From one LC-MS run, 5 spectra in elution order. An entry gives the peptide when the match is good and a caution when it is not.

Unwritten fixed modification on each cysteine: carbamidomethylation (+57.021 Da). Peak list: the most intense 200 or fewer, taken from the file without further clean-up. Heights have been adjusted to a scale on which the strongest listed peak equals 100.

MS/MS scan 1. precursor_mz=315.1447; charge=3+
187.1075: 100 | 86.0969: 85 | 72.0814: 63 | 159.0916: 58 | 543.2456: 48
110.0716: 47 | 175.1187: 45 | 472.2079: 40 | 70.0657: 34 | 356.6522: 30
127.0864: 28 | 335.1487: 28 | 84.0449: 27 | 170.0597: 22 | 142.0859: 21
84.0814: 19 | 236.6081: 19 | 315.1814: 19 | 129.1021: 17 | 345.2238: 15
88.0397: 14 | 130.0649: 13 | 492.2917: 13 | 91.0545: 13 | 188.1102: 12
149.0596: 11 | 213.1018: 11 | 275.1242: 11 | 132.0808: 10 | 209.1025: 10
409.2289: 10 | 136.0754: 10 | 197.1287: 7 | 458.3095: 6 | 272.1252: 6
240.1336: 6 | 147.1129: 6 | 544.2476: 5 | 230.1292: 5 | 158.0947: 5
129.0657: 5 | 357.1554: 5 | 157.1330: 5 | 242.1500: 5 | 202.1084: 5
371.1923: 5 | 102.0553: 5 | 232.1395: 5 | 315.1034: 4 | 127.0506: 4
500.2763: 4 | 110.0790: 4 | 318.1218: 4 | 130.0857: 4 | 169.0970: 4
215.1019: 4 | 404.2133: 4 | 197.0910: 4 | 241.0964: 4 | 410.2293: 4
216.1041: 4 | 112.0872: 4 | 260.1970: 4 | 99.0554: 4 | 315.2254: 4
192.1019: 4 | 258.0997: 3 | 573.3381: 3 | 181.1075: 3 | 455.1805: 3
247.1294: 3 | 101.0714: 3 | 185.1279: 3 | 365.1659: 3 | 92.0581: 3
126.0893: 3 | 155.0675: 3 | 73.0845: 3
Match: DVWAHCR 0.99
Cleavages seen: 5 of 6
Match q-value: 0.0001
Residues the ladder does not order: D1-V2
Peaks accounted for:
mz,ion
175.12,y1
335.15,y2
472.21,y3
236.61,y3^2
543.25,y4
272.13,y4^2
365.17,y5^2
215.10,b2
158.09,y1-NH3
318.12,y2-NH3
455.18,y3-NH3
356.65,y5-NH3^2
197.09,b2-H2O
88.04,a1
187.11,a2
181.11,int. AH-CO
209.10,int. AH
72.08,V immonium
110.07,H immonium
112.09,R-NH3 immonium
159.09,W immonium
73.08,V immonium+i
188.11,a2+i
357.16,y5-NH3^2+i
544.25,y4+i

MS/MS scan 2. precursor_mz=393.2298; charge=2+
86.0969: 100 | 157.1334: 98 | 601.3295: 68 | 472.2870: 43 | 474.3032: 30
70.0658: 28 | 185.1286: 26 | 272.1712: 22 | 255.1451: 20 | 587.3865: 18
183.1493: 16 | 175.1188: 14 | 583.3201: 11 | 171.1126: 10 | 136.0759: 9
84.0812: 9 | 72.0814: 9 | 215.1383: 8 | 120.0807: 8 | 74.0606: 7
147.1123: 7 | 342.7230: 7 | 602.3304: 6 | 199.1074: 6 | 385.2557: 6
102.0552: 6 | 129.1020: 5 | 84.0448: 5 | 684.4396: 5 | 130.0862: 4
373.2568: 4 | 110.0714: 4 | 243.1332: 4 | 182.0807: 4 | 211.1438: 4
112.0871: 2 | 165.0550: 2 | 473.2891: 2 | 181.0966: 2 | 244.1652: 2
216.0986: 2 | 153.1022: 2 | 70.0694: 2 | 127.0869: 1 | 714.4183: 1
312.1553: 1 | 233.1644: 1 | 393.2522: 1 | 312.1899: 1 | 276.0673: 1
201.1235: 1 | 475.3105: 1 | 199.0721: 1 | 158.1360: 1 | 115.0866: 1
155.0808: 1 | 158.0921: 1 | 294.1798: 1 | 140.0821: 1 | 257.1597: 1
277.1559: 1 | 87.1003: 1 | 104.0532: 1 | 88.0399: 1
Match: ALESIPR 0.99
Cleavages seen: 6 of 6
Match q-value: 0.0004
Source protein: T-complex protein 1 subunit eta (PBANKA_0406500, A0A509AFF6)
Residues: 443-449
Residues the ladder does not order: none
Peaks accounted for:
mz,ion
175.12,y1
272.17,y2
385.26,y3
472.29,y4
601.33,y5
714.42,y6
185.13,b2
158.09,y1-NH3
255.15,y2-NH3
583.32,y5-H2O
157.13,a2
183.15,int. IP-CO
201.12,int. SI
211.14,int. IP
215.14,int. LE-CO
243.13,int. LE
70.07,P immonium
84.04,E-H2O immonium
86.10,L/I immonium
102.06,E immonium
112.09,R-NH3 immonium
87.10,L/I immonium+i
158.14,a2+i
473.29,y4+i
602.33,y5+i
Probably co-isolated: TPITVVR, charge 2, m/z 393.25; its peaks: b2 199.11, b3 312.19, y3 373.26, y4 474.30, y5 587.39, y6 684.44

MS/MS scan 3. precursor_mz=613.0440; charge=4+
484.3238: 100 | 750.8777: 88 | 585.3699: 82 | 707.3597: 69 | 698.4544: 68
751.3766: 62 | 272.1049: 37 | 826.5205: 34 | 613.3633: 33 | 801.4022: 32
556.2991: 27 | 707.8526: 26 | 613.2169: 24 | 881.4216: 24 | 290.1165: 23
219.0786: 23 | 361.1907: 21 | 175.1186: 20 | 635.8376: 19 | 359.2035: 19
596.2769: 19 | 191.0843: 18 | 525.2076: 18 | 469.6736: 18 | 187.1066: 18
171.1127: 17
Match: MSAVEGICTSGSSAASLHTSRPSR 0.90
Cleavages seen: 9 of 23
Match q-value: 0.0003
Residues the ladder does not order: M1-S2, V4-I7, G11-A14, A15-R21, P22-S23
Peaks accounted for:
mz,ion
175.12,y1
359.20,y3
556.30,y10^2
707.36,y14^2
750.88,y15^2
801.40,y16^2
881.42,y17^2
219.08,b2
290.12,b3
272.10,b3-H2O
191.08,a2
171.11,int. AV
751.38,y15^2+i

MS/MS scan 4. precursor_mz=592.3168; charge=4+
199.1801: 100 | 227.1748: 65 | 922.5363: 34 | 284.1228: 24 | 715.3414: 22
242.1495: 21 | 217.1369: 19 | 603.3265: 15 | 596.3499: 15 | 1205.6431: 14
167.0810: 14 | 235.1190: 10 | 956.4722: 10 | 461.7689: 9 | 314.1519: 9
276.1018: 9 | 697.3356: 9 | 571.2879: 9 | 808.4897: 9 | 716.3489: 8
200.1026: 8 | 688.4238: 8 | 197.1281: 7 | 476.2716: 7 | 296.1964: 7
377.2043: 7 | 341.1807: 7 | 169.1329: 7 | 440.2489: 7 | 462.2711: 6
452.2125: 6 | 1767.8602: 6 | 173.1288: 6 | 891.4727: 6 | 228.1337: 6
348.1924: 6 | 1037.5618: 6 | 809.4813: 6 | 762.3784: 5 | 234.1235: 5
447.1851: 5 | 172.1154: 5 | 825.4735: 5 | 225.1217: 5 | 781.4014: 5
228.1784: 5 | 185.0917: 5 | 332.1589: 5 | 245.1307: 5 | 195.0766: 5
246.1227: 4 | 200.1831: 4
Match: MLSLPSVAAQYPADPHLVVTEK 0.90
Cleavages seen: 9 of 21
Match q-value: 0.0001
Residues the ladder does not order: M1-L2, L4-Y11, P12-A13, L17-V18, T20-K22
Peaks accounted for:
mz,ion
377.20,y3
476.27,y4
688.42,y6
825.47,y7
922.54,y8
461.77,y8^2
1037.56,y9
1205.64,y11
603.33,y11^2
245.13,b2
332.16,b3
314.15,b3-H2O
217.14,a2
242.15,int. VAA
284.12,int. PAD
447.19,int. YPAD
462.27,y8^2+i

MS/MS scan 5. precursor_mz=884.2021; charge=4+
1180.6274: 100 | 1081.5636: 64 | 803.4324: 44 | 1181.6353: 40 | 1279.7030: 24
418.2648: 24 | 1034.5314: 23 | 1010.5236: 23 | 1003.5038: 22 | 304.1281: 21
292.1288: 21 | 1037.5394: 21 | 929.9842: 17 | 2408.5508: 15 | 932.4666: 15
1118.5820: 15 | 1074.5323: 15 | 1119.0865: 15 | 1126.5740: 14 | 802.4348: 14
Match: GTYQNNELKHIYTISYTDLVVASYRADTVAK 0.60
Peaks accounted for:
mz,ion
418.26,y4
1010.52,y9
1081.56,y10
1180.63,y11
1279.70,y12
929.98,y17^2
1118.58,y20^2
304.13,b3-H2O
292.13,int. YQ
1119.09,y20^2+i
1181.64,y11+i

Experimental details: Digestion protease: trypsin. Run on Q Exactive Plus.